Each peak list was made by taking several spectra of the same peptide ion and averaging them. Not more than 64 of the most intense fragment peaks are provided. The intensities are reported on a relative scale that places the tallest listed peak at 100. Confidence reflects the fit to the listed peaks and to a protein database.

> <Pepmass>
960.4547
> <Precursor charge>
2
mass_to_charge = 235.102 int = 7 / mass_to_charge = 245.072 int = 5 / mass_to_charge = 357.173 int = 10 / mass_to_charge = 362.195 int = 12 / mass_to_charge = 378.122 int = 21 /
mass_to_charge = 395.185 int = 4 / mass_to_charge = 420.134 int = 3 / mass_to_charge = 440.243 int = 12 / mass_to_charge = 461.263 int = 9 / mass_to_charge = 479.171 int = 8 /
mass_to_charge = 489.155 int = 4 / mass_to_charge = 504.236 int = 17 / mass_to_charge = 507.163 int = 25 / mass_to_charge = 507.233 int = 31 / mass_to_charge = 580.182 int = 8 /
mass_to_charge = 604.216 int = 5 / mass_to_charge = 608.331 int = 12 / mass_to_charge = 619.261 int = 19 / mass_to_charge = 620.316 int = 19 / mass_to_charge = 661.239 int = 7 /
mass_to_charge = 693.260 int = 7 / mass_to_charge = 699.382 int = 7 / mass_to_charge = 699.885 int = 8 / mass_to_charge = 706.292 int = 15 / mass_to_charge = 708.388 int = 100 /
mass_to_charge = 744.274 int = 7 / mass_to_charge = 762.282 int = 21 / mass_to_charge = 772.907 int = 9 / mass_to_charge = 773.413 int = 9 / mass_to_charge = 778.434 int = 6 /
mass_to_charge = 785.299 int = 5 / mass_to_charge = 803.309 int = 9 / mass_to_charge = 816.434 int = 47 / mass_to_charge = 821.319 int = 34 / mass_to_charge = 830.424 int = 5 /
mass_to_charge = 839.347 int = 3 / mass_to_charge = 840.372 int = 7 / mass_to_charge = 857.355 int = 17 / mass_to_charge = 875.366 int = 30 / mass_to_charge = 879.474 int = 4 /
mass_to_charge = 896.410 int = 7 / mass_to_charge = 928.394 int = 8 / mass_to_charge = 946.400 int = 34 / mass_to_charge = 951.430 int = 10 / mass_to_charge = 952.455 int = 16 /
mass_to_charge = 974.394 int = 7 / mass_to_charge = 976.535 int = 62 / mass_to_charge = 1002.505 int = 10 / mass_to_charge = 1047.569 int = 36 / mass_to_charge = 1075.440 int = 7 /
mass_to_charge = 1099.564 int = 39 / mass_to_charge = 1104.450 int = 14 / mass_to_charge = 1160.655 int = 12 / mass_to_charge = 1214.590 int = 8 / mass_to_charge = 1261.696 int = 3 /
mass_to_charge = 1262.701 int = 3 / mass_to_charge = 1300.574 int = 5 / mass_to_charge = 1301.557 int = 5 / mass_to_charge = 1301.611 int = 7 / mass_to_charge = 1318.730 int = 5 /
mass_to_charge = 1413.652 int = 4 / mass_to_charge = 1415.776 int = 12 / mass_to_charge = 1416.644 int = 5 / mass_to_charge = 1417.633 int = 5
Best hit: GAIDFDSDPWPVISDSAK [99%]
Mods: none
Formula: C86H126N20O30
Intensity explained: 37%
Bonds covered: 10 of 17
Peak assignments:
357.173 → b4
378.122 → int(DFD)
504.236 → b5
507.233 → y5
619.261 → b6
620.316 → y6
706.292 → b7
803.309 → b8-18
816.434 → y8
821.319 → b8
896.410 → y16(2+)
951.430 → p-18(2+)
1002.505 → y9
1099.564 → y10
1104.450 → b10
1214.590 → y11
1300.574 → b12
1301.557 → b12 iso1
1301.611 → y12
1413.652 → b13
1416.644 → y13
1417.633 → y13 iso1

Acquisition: The sample originates from Zea mays. Spectra were acquired by CID fragmentation.